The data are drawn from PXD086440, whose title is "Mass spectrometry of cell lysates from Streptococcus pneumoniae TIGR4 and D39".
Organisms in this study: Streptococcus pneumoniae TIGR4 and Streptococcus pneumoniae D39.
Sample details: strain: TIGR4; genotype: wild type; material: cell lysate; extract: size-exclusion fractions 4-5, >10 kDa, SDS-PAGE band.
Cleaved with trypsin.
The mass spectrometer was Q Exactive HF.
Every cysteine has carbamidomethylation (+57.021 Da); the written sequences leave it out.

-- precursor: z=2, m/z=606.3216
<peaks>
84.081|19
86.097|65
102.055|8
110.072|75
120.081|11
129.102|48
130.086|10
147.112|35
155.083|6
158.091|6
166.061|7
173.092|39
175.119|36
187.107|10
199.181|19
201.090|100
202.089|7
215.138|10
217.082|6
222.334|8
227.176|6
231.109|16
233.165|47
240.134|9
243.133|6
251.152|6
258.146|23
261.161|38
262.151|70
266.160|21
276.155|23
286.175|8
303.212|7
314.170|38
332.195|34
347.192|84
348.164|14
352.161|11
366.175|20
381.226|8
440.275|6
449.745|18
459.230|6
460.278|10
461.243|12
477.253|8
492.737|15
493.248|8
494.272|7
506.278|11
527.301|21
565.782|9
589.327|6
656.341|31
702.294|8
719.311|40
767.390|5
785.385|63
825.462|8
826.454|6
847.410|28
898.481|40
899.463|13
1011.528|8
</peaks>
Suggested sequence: AEIIEESHKR
P(correct): 0.99
Formula: C51H86N16O18
Monoisotopic mass: 1210.6306 Da
Precursor error: -1.6 ppm
Intensity explained: 47%
From protein: DNA-directed RNA polymerase subunit beta' (rpoC, Q04IK7)
Observed mass: 1210.629 Da
Assigned peaks: 175.119 y1+ +R; 303.212 y2+ +K; 440.275 y3+ +H; 527.301 y4+ +S; 656.341 y5+ +E; 785.385 y6+ +E; 898.481 y7+ +I; 449.745 y7++; 506.278 y8++ +I; 201.090 b2+ +AE; 314.170 b3+ +I; 158.091 y1-NH3+; 767.390 y6-H2O+; 173.092 a2+; 286.175 a3+; 199.181 int II-CO; 215.138 int EI-CO; 217.082 int ES; 227.176 int II; 243.133 int EI; 266.160 int HK; 84.081 imm. K-NH3; 86.097 imm. L/I; 102.055 imm. E; 110.072 imm. H
Further peaks fit a co-eluting peptide: DIHKNPMDSR (2+, m/z 606.79): 262.151 y2+; 366.175 b3+; 494.272 b4+; 719.311 y6+; 847.410 y7+